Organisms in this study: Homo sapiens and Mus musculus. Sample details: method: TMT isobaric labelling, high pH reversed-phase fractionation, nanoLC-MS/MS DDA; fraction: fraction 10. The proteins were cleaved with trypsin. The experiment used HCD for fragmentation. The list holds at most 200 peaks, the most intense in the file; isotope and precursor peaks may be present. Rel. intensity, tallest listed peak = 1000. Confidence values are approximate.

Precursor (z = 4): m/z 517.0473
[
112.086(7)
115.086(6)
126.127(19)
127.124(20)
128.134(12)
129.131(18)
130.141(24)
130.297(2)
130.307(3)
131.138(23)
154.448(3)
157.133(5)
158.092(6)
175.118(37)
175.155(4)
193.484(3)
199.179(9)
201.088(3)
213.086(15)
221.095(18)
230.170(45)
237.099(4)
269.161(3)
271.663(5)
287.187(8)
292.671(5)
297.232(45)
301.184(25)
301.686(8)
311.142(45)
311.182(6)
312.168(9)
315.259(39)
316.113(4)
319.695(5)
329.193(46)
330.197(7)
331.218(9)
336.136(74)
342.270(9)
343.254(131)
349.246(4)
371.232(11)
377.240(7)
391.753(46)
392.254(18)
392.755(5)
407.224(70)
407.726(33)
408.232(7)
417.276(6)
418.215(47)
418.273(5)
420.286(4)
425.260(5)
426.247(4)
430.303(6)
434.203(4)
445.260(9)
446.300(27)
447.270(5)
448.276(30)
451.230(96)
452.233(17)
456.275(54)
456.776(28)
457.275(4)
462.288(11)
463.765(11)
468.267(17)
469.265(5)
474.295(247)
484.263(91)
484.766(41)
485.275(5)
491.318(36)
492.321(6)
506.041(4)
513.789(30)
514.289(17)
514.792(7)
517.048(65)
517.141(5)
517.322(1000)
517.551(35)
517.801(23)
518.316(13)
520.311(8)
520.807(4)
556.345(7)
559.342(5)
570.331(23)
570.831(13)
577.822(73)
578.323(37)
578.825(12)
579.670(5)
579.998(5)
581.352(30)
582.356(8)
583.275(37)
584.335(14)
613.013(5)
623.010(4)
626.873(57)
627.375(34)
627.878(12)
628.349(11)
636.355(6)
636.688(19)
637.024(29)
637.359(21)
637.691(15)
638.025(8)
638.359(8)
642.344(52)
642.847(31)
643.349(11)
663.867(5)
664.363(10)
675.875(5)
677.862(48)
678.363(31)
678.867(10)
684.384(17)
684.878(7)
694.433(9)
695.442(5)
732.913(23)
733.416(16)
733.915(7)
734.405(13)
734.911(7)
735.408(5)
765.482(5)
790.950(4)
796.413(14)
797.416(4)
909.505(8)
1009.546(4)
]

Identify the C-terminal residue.
Arginine [R].

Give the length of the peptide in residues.
Peptide length = 16 residues.

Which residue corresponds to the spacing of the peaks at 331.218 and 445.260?
Between the peaks lies a gap of 114.042, matching asparagine (N), for which the residue mass is 114.043.

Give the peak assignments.
175.118 y(1)+; 329.193 y(3)+; 391.753 y(7)++; 456.275 y(8)++; 513.789 y(9)++; 570.331 y(10)++; 626.873 y(11)++; 684.384 y(12)++; 732.913 y(13)++; 331.218 b(1)+; 445.260 b(2)+; 301.184 b(3)++; 407.224 b(5)++; 463.765 b(6)++; 520.311 b(7)++; 577.822 b(8)++; 642.344 b(9)++; 677.862 b(10)++; 734.405 b(11)++; 790.950 b(12)++; 579.670 b(13)+++; 158.092 y(1)-NH3+; 311.182 y(3)-H2O+; 312.168 y(3)-NH3+; 468.267 y(4)-NH3+; 581.352 y(5)-NH3+; 694.433 y(6)-NH3+; 447.270 y(8)-H2O++; 1009.546 y(9)-NH3+; 675.875 y(12)-NH3++; 584.335 b(3)-NH3+; 292.671 b(3)-NH3++; 796.413 b(5)-NH3+; 909.505 b(6)-NH3+; 517.048 p++++; 316.113 DEA internal; 112.086 R-NH3 immonium; 230.170 cleaved tag; 126.127 reporter; 127.124 reporter; 128.134 reporter; 129.131 reporter; 130.141 reporter; 131.138 reporter; 301.686 b(3)++ iso1; 330.197 y(3)+ iso1; 392.254 y(7)++ iso1; 392.755 y(7)++ iso2; 407.726 b(5)++ iso1; 408.232 b(5)++ iso2; 456.776 y(8)++ iso1; 457.275 y(8)++ iso2; 514.289 y(9)++ iso1; 514.792 y(9)++ iso2; 570.831 y(10)++ iso1; 578.323 b(8)++ iso1; 578.825 b(8)++ iso2; 582.356 y(5)-NH3+ iso1; 627.375 y(11)++ iso1; 627.878 y(11)++ iso2; 642.847 b(9)++ iso1; 643.349 b(9)++ iso2; 678.363 b(10)++ iso1; 678.867 b(10)++ iso2; 695.442 y(6)-NH3+ iso1; 733.416 y(13)++ iso1; 733.915 y(13)++ iso2; 734.911 b(11)++ iso1; 735.408 b(11)++ iso2; 797.416 b(5)-NH3+ iso1

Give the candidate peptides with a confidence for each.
{"(tmt)-TNRPDLIDEALLRPGR": 0.99}